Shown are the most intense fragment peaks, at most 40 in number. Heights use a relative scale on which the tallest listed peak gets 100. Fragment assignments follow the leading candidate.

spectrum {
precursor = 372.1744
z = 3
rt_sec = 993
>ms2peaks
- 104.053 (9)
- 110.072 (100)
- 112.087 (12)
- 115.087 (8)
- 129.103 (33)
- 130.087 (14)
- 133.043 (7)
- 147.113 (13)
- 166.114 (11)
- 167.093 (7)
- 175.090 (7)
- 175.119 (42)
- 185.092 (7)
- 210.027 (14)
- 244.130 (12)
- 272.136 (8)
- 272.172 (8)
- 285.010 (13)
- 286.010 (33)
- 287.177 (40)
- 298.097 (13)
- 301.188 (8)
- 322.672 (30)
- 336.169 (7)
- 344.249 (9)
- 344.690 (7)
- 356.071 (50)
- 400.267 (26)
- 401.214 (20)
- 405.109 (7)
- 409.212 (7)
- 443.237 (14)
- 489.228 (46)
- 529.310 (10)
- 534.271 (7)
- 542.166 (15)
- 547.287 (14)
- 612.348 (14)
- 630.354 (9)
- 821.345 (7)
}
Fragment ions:
175.119	y1 +R
166.114	y2 2+ +R
287.177	y4 2+ +IE
344.690	y5 2+ +D
409.212	y6 2+ +E
489.228	y7 2+ +C(+57.02)
298.097	b2 +HC(+57.02)
542.166	b4 +ED
443.237	y3-NH3
405.109	C(+57.02)ED internal
110.072	H immonium
112.087	R-NH3 immonium
133.043	C(cam) immonium
Sequence: HC(+57.02)EDIERR (confidence 0.99)
Mods: carbamidomethylation on C2; Calculated monoisotopic mass: 1113.4985 Da; Precursor mass error: +2.5 ppm; Share of listed intensity explained: 45%; From protein: Arf-GAP with coiled-coil, ANK repeat and PH domain-containing protein 2 (ACAP2, Q15057); Organism: Homo sapiens; Neutral mass: 1113.501 Da; Stretches of unproven order: I5-E6

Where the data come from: Species of origin: Homo sapiens. The sample: material: stimulated saliva; extract: LysC and trypsin digest; method: nano-LC C18 reversed phase, Q Exactive HF, top12 DDA HCD. Protein cleavage by trypsin. Frag. method: HCD.